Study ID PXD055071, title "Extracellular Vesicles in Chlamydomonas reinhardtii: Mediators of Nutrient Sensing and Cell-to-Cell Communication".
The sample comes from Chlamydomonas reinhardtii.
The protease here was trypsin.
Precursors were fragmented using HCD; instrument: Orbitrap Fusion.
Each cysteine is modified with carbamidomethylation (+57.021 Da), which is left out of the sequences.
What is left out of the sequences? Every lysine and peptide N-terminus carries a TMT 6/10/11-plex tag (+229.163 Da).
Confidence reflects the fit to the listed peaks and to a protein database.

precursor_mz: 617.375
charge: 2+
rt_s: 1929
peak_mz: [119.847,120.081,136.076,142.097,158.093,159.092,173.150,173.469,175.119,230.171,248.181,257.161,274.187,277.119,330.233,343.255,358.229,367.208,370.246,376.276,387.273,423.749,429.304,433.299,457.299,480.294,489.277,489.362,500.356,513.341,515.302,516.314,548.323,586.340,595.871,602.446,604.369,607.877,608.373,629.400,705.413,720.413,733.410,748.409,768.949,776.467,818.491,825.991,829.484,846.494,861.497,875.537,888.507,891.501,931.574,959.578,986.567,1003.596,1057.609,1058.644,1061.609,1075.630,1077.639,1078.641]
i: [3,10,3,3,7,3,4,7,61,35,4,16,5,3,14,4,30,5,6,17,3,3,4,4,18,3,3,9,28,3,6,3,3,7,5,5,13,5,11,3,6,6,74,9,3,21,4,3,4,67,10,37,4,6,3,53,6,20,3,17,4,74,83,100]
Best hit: LFEELVVR (confidence 90%)
Modifications: only the fixed ones
Molecular formula: C55[13C]4H97N12[15N]O15
Explained intensity: 18%
Protein's organism: Chlamydomonas reinhardtii
Precursor neutral mass: 1232.735 Da
Labelled peaks:
mz,ion
120.08,imm. F
158.09,y1-17
175.12,y1
230.17,cleaved tag
257.16,y2-17
274.19,y2
343.26,b1
608.37,parent-18^2+
720.41,a4
748.41,b4
861.50,b5
891.50,y7